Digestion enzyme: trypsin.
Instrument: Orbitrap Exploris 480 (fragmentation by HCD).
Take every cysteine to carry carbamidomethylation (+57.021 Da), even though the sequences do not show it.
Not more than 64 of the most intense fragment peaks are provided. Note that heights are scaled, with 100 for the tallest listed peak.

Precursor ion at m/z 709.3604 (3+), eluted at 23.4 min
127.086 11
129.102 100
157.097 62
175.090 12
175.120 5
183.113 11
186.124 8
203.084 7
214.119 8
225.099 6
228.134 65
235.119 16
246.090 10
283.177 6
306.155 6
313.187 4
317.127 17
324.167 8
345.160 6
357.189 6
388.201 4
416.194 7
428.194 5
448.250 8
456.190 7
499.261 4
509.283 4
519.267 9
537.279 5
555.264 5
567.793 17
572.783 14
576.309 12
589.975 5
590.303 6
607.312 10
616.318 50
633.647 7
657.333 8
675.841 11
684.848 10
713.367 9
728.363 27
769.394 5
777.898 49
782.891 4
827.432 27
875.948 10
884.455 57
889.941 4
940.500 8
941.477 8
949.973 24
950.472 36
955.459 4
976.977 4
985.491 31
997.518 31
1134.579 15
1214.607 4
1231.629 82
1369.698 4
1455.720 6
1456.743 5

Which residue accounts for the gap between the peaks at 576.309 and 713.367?
The step is 137.058; histidine (H) has residue mass 137.059 and matches it.

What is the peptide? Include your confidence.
{"GVAMNVVSHPHGGGLHQSVSR": "very high, 99%"}

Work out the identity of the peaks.
a2 = 129.102, b2 = 157.097, int AM-CO = 175.090, y1 = 175.120, int NV-CO = 186.124, int AM = 203.084, int NV = 214.119, int SH = 225.099, b3 = 228.134, int HP = 235.119, int MN = 246.090, int VSH-H2O = 306.155, int NVV = 313.187, int AMN = 317.127, int VSH = 324.167, int MNV = 345.160, y6^2 = 357.189, int VAMN = 416.194, y4 = 448.250, b5-NH3 = 456.190, y10^2 = 499.261, int PHGGGL = 519.267, b6-NH3 = 555.264, y11^2 = 567.793, y5 = 576.309, y12-H2O^2 = 607.312, y12^2 = 616.318, y18^3 = 633.647, y19^3 = 657.333, y13-H2O^2 = 675.841, y13^2 = 684.848, y6 = 713.367, y14^2 = 728.363, y15^2 = 777.898, y16^2 = 827.432, y17-NH3^2 = 875.948, y17^2 = 884.455, y9 = 940.500, y18^2 = 949.973, y18^2 isotope = 950.472, y19-NH3^2 = 976.977, y19^2 = 985.491, y10 = 997.518, y11 = 1134.579, y12-NH3 = 1214.607, y12 = 1231.629, y14 = 1455.720